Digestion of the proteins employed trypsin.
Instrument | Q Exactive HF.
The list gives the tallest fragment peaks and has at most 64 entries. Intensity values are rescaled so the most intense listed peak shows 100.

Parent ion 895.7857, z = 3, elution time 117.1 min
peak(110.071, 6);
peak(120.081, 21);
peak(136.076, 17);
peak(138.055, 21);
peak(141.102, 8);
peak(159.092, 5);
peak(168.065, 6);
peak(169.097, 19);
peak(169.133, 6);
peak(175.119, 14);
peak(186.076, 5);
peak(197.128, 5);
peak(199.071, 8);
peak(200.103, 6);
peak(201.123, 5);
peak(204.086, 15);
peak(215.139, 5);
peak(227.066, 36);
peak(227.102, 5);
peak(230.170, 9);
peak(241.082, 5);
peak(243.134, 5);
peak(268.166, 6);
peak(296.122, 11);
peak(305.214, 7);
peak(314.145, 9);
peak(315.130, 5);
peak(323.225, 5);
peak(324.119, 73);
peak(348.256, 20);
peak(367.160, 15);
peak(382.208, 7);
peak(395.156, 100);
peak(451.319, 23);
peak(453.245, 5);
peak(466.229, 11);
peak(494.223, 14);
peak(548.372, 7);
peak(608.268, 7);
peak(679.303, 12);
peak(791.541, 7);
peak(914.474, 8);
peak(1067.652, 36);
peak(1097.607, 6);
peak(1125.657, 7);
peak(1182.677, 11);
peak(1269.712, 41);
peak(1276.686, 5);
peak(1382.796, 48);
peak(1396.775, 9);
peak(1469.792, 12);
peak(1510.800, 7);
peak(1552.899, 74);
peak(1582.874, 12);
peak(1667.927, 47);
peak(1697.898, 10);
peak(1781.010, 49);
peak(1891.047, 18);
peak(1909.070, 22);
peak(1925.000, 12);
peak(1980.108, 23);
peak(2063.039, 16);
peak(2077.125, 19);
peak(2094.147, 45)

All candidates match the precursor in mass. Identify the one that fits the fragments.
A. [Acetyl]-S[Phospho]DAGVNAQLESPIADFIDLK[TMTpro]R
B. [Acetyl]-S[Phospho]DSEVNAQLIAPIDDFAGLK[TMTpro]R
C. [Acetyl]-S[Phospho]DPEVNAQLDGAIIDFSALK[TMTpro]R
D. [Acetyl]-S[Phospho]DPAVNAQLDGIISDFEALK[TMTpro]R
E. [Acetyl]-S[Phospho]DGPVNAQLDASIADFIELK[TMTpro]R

[Acetyl]-S[Phospho]DPAVNAQLDGIISDFEALK[TMTpro]R, choice D.

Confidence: 99%
Annotated peaks: b_4-H3PO4 395.156; y_11 1552.899; b_3-H3PO4 324.119; y_13 1781.010; y_9 1382.796; y_12 1667.927; y_16 2094.147; y_8 1269.712; b_2-H3PO4 227.066; y_6 1067.652; y_15 1980.108; y_14 1909.070; Imm-F 120.081; y_16-NH3 2077.125; PA internal 169.097; y_14-H2O 1891.047; b_5-H3PO4 494.223; y_1 175.119; b_7-H3PO4 679.303; y_7 1182.677; NAQ internal 314.145; PA-CO internal 141.102; y_4 791.541; whole tag 305.214; b_6-H3PO4 608.268; PAVN internal 382.208; PAV internal 268.166; AQ internal 200.103; PAVNA internal 453.245; IS internal 201.123